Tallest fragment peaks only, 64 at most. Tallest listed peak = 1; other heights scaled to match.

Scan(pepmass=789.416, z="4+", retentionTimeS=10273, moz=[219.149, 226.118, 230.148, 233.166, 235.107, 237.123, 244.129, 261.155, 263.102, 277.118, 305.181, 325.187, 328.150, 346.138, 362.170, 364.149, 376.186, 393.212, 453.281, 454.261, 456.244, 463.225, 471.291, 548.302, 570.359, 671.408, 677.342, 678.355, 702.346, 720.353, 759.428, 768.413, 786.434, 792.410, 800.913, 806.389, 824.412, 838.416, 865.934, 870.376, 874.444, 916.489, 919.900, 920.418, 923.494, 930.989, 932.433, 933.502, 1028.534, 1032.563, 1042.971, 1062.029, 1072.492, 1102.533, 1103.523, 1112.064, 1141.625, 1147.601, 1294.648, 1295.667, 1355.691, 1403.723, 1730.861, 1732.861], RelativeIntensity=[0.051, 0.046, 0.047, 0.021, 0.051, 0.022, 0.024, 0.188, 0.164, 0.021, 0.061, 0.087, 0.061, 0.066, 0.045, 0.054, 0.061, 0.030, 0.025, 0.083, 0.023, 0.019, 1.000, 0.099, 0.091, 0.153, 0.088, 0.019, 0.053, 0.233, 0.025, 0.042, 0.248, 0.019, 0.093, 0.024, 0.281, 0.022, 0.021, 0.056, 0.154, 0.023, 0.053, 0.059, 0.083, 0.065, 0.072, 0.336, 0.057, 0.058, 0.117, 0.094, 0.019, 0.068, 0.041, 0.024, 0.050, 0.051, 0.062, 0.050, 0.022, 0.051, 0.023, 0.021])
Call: YTKPTEPN[Deamidated]GIKLEQFIFDVFDTVPLNK [98%]
Elemental formula: C148H224N32O44; Calculated mass: 3153.6274 Da; Intensity explained: 70%; Source protein: UDP-N-acetylglucosamine pyrophosphorylase (QRI1, P43123); Residues: 367-393; Protein's organism: Saccharomyces cerevisiae; Observed mass: 3153.635 Da; Order taken from the database: Y1-K3, P4-E6, P7-N8, G9-I10, K11-Q14, P24-L25, N26-K27
Peaks accounted for:
  230.148 int(TK)
  235.107 int(FD-CO)
  237.123 a2
  244.129 y2-NH3
  261.155 y2
  263.102 int(FD)
  325.187 int(PLN)
  328.150 int(PTE)
  346.138 int(FDT-H2O)
  362.170 int(FDV)
  364.149 int(FDT)
  376.186 b3-NH3
  393.212 b3
  453.281 y4-H2O
  454.261 y4-NH3
  456.244 int(KPTE)
  471.291 y4
  570.359 y5
  671.408 y6
  702.346 b6-H2O
  720.353 b6
  786.434 y7
  800.913 b14^2
  865.934 b15-NH3^2
  874.444 b15^2
  930.989 b16^2
  932.433 b8
  933.502 y8
  1032.563 y9
  1062.029 b18^2
  1102.533 b10
  1147.601 y10
  1730.861 b15-NH3

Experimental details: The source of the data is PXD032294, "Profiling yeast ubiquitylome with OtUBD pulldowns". Taxonomy: Saccharomyces cerevisiae. Sample details: material: whole cell lysate, affinity pulldown eluate; medium: YPD; time: mid-exponential phase. Proteolysis was carried out with trypsin. Mass spectrometer: Q Exactive.